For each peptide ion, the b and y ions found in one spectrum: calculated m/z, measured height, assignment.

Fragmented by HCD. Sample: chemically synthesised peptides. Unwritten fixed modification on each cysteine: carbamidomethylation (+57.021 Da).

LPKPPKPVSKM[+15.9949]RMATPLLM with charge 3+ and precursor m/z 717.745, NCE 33
```text
mz[150.06] = 709 <y1>,
mz[211.14] = 355 <b2>,
mz[263.14] = 580 <y2>,
mz[339.24] = 186 <b3>,
mz[473.28] = 119 <y4>,
mz[697.37] = 152 <y12^2>,
mz[839.98] = 456 <b15^2>,
mz[888.50] = 273 <b16^2>,
mz[907.00] = 249 <y16^2>,
mz[945.05] = 1000 <b17^2>,
mz[1001.59] = 203 <b18^2>
```

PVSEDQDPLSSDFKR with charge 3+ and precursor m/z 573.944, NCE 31
```text
mz[175.12] = 129 <y1>,
mz[197.13] = 324 <b2>,
mz[225.64] = 36 <y3^2>,
mz[284.16] = 72 <b3>,
mz[303.21] = 24 <y2>,
mz[326.67] = 38 <y5^2>,
mz[370.19] = 120 <y6^2>,
mz[413.20] = 84 <b4>,
mz[426.73] = 22 <y7^2>,
mz[450.28] = 137 <y3>,
mz[475.26] = 760 <y8^2>,
mz[528.23] = 140 <b5>,
mz[532.77] = 54 <y9^2>,
mz[565.31] = 138 <y4>,
mz[596.80] = 73 <y10^2>,
mz[652.34] = 264 <y5>,
mz[654.31] = 134 <y11^2>,
mz[656.29] = 79 <b6>,
mz[718.84] = 51 <y12^2>,
mz[739.37] = 1000 <y6>,
mz[762.35] = 838 <y13^2>,
mz[771.32] = 768 <b7>,
mz[811.89] = 169 <y14^2>,
mz[852.46] = 181 <y7>,
mz[868.37] = 52 <b8>,
mz[949.51] = 479 <y8>,
mz[981.45] = 30 <b9>,
mz[1064.54] = 88 <y9>
```

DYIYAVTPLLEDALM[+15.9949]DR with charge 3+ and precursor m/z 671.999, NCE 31
```text
mz[175.12] = 349 <y1>,
mz[279.10] = 1000 <b2>,
mz[290.15] = 114 <y2>,
mz[392.18] = 393 <b3>,
mz[437.18] = 247 <y3>,
mz[550.27] = 293 <y4>,
mz[555.24] = 83 <b4>,
mz[594.80] = 359 <y10^2>,
mz[621.30] = 365 <y5>,
mz[626.28] = 235 <b5>,
mz[645.32] = 246 <y11^2>,
mz[725.35] = 103 <b6>,
mz[736.33] = 476 <y6>,
mz[865.37] = 797 <y7>,
mz[978.46] = 464 <y8>,
mz[1091.54] = 254 <y9>,
mz[1188.59] = 445 <y10>,
mz[1289.64] = 95 <y11>
```

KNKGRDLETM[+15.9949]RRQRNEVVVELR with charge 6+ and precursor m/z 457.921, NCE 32
```text
mz[175.12] = 375 <y1>,
mz[258.66] = 57 <y4^2>,
mz[288.20] = 936 <y2>,
mz[350.20] = 19 <b6^2>,
mz[417.25] = 1000 <y3>,
mz[428.26] = 38 <b4>,
mz[449.24] = 56 <b11^3>,
mz[471.26] = 30 <b8^2>,
mz[501.27] = 174 <b12^3>,
mz[516.31] = 597 <y4>,
mz[521.79] = 104 <b9^2>,
mz[615.38] = 108 <y5>,
mz[677.02] = 103 <b16^3>,
mz[714.45] = 51 <y6>
```

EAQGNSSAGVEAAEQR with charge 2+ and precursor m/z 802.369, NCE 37
```text
mz[175.12] = 306 <y1>,
mz[201.09] = 90 <b2>,
mz[303.18] = 555 <y2>,
mz[329.15] = 133 <b3>,
mz[386.17] = 39 <b4>,
mz[432.22] = 165 <y3>,
mz[503.26] = 244 <y4>,
mz[574.29] = 535 <y5>,
mz[703.34] = 644 <y6>,
mz[802.41] = 255 <y7>,
mz[859.43] = 1000 <y8>,
mz[930.46] = 584 <y9>,
mz[1017.50] = 631 <y10>,
mz[1104.53] = 529 <y11>,
mz[1218.57] = 205 <y12>,
mz[1275.59] = 572 <y13>,
mz[1403.65] = 35 <y14>
```

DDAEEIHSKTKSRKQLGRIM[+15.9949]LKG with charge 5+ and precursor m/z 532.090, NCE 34
```text
mz[159.11] = 14 <y3^2>,
mz[204.13] = 119 <y2>,
mz[231.06] = 1000 <b2>,
mz[302.10] = 123 <b3>,
mz[317.22] = 16 <y3>,
mz[431.14] = 18 <b4>,
mz[468.28] = 43 <y12^3>,
mz[510.98] = 27 <y13^3>,
mz[516.31] = 33 <y9^2>,
mz[544.66] = 81 <y14^3>,
mz[587.36] = 62 <y15^3>,
mz[616.37] = 308 <y16^3>,
mz[662.06] = 347 <y17^3>,
mz[699.75] = 106 <y18^3>,
mz[701.92] = 28 <y12^2>,
mz[742.77] = 148 <y19^3>,
mz[765.97] = 38 <y13^2>,
mz[785.78] = 87 <y20^3>,
mz[816.49] = 59 <y14^2>,
mz[880.54] = 22 <y15^2>,
mz[924.05] = 58 <y16^2>
```

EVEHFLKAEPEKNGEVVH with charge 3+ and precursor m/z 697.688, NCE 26
```text
mz[156.08] = 1000 <y1>,
mz[229.12] = 39 <b2>,
mz[255.15] = 112 <y2>,
mz[391.71] = 38 <y7^2>,
mz[495.22] = 48 <b4>,
mz[504.76] = 345 <y9^2>,
mz[540.28] = 50 <y5>,
mz[542.28] = 55 <b9^2>,
mz[569.28] = 82 <y10^2>,
mz[604.80] = 33 <y11^2>,
mz[642.29] = 77 <b5>,
mz[655.32] = 76 <b11^2>,
mz[668.85] = 71 <y12^2>,
mz[719.37] = 68 <b12^2>,
mz[755.37] = 81 <b6>,
mz[782.42] = 45 <y7>,
mz[798.92] = 142 <y14^2>,
mz[867.45] = 143 <y15^2>,
mz[869.43] = 63 <b15^2>,
mz[911.46] = 30 <y8>,
mz[918.96] = 169 <b16^2>,
mz[931.97] = 119 <y16^2>,
mz[954.50] = 78 <b8>,
mz[968.49] = 329 <b17^2>,
mz[1008.51] = 141 <y9>,
mz[1083.55] = 141 <b9>
```

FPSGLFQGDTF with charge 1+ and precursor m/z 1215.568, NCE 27
```text
mz[166.09] = 7 <y1>,
mz[245.13] = 113 <b2>,
mz[267.13] = 46 <y2>,
mz[332.16] = 67 <b3>,
mz[382.16] = 9 <y3>,
mz[389.18] = 113 <b4>,
mz[439.18] = 25 <y4>,
mz[502.27] = 986 <b5>,
mz[567.24] = 383 <y5>,
mz[649.33] = 798 <b6>,
mz[714.31] = 568 <y6>,
mz[777.39] = 980 <b7>,
mz[827.39] = 53 <y7>,
mz[834.41] = 215 <b8>,
mz[884.41] = 108 <y8>,
mz[949.44] = 1000 <b9>,
mz[971.45] = 94 <y9>,
mz[1050.49] = 446 <b10>,
mz[1068.50] = 547 <y10>
```

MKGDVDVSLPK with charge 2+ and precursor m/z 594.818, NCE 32
```text
mz[147.11] = 70 <y1>,
mz[244.17] = 804 <y2>,
mz[260.14] = 190 <b2>,
mz[317.16] = 31 <b3>,
mz[357.25] = 77 <y3>,
mz[432.19] = 59 <b4>,
mz[444.28] = 108 <y4>,
mz[529.30] = 464 <y10^2>,
mz[531.26] = 37 <b5>,
mz[543.35] = 126 <y5>,
mz[646.29] = 45 <b6>,
mz[658.38] = 101 <y6>,
mz[745.35] = 31 <b7>,
mz[757.45] = 122 <y7>,
mz[832.39] = 56 <b8>,
mz[872.47] = 75 <y8>,
mz[929.49] = 1000 <y9>,
mz[945.47] = 118 <b9>,
mz[1057.59] = 103 <y10>
```

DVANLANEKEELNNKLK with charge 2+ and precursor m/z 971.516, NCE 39
```text
mz[147.11] = 142 <y1>,
mz[215.10] = 1000 <b2>,
mz[260.20] = 132 <y2>,
mz[286.14] = 471 <b3>,
mz[388.29] = 96 <y3>,
mz[400.18] = 327 <b4>,
mz[502.33] = 68 <y4>,
mz[513.27] = 177 <b5>,
mz[584.30] = 25 <b6>,
mz[616.38] = 120 <y5>,
mz[715.39] = 27 <y12^2>,
mz[729.46] = 75 <y6>,
mz[827.39] = 18 <b8>,
mz[858.50] = 64 <y7>,
mz[987.55] = 56 <y8>,
mz[1115.64] = 60 <y9>,
mz[1358.73] = 20 <y11>
```

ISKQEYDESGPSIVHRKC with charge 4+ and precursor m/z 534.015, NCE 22
```text
mz[179.05] = 32 <y1>,
mz[201.12] = 80 <b2>,
mz[293.66] = 15 <b5^2>,
mz[300.66] = 9 <y4^2>,
mz[307.14] = 4 <y2>,
mz[329.22] = 5 <b3>,
mz[332.85] = 28 <y8^3>,
mz[350.19] = 15 <y5^2>,
mz[351.86] = 15 <y9^3>,
mz[375.20] = 80 <b6^2>,
mz[380.87] = 33 <y10^3>,
mz[406.73] = 5 <y6^2>,
mz[423.88] = 19 <y11^3>,
mz[432.71] = 179 <b7^2>,
mz[450.25] = 6 <y7^2>,
mz[457.28] = 8 <b4>,
mz[462.23] = 50 <y12^3>,
mz[463.24] = 6 <y3>,
mz[497.23] = 139 <b8^2>,
mz[498.77] = 157 <y8^2>,
mz[516.58] = 47 <y13^3>,
mz[527.28] = 303 <y9^2>,
mz[540.75] = 63 <b9^2>,
mz[569.26] = 29 <b10^2>,
mz[570.80] = 542 <y10^2>,
mz[586.32] = 45 <b5>,
mz[600.30] = 28 <y4>,
mz[602.28] = 11 <y15^3>,
mz[635.32] = 234 <y11^2>,
mz[644.98] = 272 <y16^3>,
mz[652.34] = 16 <b17^3>,
mz[661.30] = 7 <b12^2>,
mz[673.99] = 1000 <y17^3>,
mz[692.84] = 274 <y12^2>,
mz[699.37] = 14 <y5>,
mz[749.38] = 26 <b6>,
mz[774.37] = 18 <y13^2>,
mz[864.41] = 23 <b7>,
mz[902.92] = 23 <y15^2>,
mz[993.45] = 11 <b8>
```

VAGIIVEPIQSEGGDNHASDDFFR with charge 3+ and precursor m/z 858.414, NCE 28
```text
mz[171.11] = 124 <b2>,
mz[175.12] = 45 <y1>,
mz[228.13] = 397 <b3>,
mz[322.19] = 20 <y2>,
mz[341.22] = 426 <b4>,
mz[454.30] = 236 <b5>,
mz[469.26] = 107 <y3>,
mz[497.72] = 6 <y8^2>,
mz[553.37] = 62 <b6>,
mz[554.74] = 12 <y9^2>,
mz[584.28] = 80 <y4>,
mz[669.28] = 30 <y12^2>,
mz[682.41] = 51 <b7>,
mz[699.31] = 20 <y5>,
mz[733.80] = 14 <y13^2>,
mz[777.32] = 65 <y14^2>,
mz[786.34] = 65 <y6>,
mz[841.35] = 86 <y15^2>,
mz[857.38] = 68 <y7>,
mz[897.89] = 39 <y16^2>,
mz[946.41] = 1000 <y17^2>,
mz[994.44] = 45 <y8>,
mz[1010.94] = 280 <y18^2>,
mz[1060.47] = 366 <y19^2>,
mz[1108.48] = 81 <y9>,
mz[1117.01] = 298 <y20^2>,
mz[1173.55] = 10 <y21^2>,
mz[1202.06] = 41 <y22^2>,
mz[1223.51] = 16 <y10>,
mz[1237.58] = 13 <y23^2>,
mz[1280.53] = 16 <y11>,
mz[1337.55] = 71 <y12>,
mz[1466.59] = 26 <y13>,
mz[1553.63] = 64 <y14>,
mz[1681.68] = 18 <y15>,
mz[1891.82] = 12 <y17>
```

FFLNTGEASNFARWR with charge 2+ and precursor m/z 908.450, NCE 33
```text
mz[175.12] = 504 <y1>,
mz[295.14] = 1000 <b2>,
mz[361.20] = 267 <y2>,
mz[408.23] = 134 <b3>,
mz[468.74] = 29 <y7^2>,
mz[504.26] = 304 <y8^2>,
mz[517.30] = 28 <y3>,
mz[522.27] = 29 <b4>,
mz[597.29] = 104 <y10^2>,
mz[647.82] = 102 <y11^2>,
mz[704.84] = 206 <y12^2>,
mz[761.38] = 374 <y13^2>,
mz[809.38] = 36 <b7>,
mz[834.92] = 185 <y14^2>,
mz[849.45] = 91 <y6>,
mz[936.48] = 53 <y7>,
mz[1007.52] = 156 <y8>,
mz[1193.58] = 126 <y10>,
mz[1294.63] = 94 <y11>,
mz[1408.67] = 41 <y12>,
mz[1455.70] = 44 <b13>
```